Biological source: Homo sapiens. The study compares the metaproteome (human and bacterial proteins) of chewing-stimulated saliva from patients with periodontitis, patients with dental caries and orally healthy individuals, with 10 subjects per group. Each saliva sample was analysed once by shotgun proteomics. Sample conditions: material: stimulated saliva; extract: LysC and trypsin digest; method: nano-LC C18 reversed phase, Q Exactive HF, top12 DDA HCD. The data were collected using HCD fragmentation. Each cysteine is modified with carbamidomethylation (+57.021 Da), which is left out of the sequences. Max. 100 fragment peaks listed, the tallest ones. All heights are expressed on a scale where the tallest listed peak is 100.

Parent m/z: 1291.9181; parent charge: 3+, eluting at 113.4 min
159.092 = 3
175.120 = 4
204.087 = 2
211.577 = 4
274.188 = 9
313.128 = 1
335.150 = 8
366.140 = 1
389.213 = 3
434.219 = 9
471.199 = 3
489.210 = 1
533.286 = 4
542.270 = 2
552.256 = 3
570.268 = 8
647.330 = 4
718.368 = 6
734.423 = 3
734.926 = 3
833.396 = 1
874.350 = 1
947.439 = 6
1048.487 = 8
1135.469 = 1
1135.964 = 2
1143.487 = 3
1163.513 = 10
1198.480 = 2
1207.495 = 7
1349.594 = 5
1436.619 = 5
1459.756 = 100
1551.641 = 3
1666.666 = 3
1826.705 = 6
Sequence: (carb)-RCQGRVEVLYRGSWGTVCDDSWDTNDANVVCR
Conf.: 99%
PTMs: carbamylation on the N-terminus
Elemental formula: C159H245N53O55S3
Precursor mass error: +4.1 ppm
Share of listed intensity explained: 39%
From protein: Scavenger receptor cysteine-rich domain-containing protein DMBT1 (DMBT1, Q9UGM3)
Neutral mass: 3872.732 Da
Order not fixed by the main ion series: R1-R11, G12-S13, W14-V17
Assignments:
y10 1163.51
y3 434.22
y2 335.15
y9 1048.49
y21++ 1207.50
y8 947.44
y15 1826.71
y6 718.37
y12 1436.62
y11 1349.59
y5 647.33
y1 175.12
y4 533.29
immonium W 159.09
y13 1551.64
y14 1666.67
y21-H2O++ 1198.48
y19++ M+1 1135.96
y7 833.40
y19++ 1135.47